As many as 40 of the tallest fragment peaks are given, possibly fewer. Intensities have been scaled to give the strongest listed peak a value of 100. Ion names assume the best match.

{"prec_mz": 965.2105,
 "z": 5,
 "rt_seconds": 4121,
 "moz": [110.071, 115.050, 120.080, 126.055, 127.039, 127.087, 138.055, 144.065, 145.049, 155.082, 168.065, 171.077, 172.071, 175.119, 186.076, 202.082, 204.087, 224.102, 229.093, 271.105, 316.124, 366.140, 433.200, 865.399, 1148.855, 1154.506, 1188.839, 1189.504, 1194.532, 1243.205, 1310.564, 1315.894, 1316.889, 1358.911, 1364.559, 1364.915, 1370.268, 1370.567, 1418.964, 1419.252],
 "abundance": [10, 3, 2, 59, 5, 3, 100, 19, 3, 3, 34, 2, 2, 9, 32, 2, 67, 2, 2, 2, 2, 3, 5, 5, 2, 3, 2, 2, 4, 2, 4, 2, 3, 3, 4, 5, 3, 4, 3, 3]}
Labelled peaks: no assignments
Putative IDs: unassigned

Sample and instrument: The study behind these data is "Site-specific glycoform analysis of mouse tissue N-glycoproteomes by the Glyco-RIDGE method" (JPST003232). Sampled organism(s): Mus musculus. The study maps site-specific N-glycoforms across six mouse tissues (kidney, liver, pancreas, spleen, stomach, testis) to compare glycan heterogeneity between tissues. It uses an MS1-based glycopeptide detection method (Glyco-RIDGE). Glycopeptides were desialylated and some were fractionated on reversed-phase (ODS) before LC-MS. Recorded for this sample: material: stomach. Enzymatic digestion was performed using trypsin. Instrument: LTQ Orbitrap Velos.